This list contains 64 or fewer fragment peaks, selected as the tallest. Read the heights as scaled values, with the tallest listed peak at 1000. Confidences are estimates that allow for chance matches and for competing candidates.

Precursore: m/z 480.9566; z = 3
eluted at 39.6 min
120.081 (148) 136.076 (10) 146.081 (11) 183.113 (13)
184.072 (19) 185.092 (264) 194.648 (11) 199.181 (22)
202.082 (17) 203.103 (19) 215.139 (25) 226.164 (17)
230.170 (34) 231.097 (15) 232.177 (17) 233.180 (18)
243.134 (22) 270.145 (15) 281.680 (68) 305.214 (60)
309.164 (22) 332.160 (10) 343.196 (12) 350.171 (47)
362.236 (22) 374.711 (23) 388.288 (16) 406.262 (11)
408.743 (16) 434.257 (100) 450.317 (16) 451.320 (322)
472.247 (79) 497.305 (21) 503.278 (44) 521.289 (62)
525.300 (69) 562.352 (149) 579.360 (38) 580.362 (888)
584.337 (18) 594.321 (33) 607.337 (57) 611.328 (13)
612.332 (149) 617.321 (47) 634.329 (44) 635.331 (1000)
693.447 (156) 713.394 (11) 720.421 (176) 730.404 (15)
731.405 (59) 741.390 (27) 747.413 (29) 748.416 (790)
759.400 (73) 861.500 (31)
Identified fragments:
451.320 y1
226.164 y1^2
580.362 y2
693.447 y3
434.257 b1
521.289 b2
635.331 b3
748.416 b4
861.500 b5
562.352 y2-H2O
281.680 y2-H2O^2
503.278 b2-H2O
617.321 b3-H2O
730.404 b4-H2O
406.262 a1
607.337 a3
720.421 a4
184.072 int(SN-H2O)
202.082 int(SN)
215.139 int(IE-CO)
243.134 int(IE)
305.214 intact tag
Likeliest peptide: [+304.2071]-ESNLIEK[+304.2071], probability 0.99
Modified residues: a TMTpro tag on the N-terminus and a TMTpro tag on K7; Chemical formula: C51[13C]14H111N11[15N]4O20; Theoretical neutral mass: 1439.8481 Da; From protein: Metaxin (Mtx3, D3YTP3)

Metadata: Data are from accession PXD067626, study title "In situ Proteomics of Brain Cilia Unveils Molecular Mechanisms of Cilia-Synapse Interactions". Sampled organism(s): Mus musculus. Sample details: extract: streptavidin-enriched biotinylated proteins; fraction: fraction 4. Digest: trypsin. These are HCD spectra.